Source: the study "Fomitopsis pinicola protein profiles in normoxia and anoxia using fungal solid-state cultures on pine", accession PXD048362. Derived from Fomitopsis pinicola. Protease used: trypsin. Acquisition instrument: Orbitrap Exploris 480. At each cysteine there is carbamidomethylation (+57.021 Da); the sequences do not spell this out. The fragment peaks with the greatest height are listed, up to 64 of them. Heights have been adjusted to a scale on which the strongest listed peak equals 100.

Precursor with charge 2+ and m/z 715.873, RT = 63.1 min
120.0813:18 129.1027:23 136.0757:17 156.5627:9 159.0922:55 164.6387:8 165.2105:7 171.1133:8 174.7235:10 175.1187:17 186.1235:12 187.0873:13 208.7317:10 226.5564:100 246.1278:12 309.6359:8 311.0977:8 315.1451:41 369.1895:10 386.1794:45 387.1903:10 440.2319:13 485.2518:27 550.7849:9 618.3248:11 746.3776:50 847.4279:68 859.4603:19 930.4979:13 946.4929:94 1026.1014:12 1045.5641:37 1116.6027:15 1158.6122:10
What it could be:
* GAWAVVTGASEGIGR [almost certain]
PTMs: none | Bonds covered: 7 of 14 | Measured neutral mass: 1429.731 Da | Order not fixed by the main ion series: G1-W3, G8-A9, S10-G14
Annotation: 175.1187 y1; 618.3248 y6; 746.3776 y8; 847.4279 y9; 946.4929 y10; 1045.5641 y11; 1116.6027 y12; 315.1451 b3; 386.1794 b4; 485.2518 b5; 171.1133 int(AV); 387.1903 int(SEGI); 159.0922 W immonium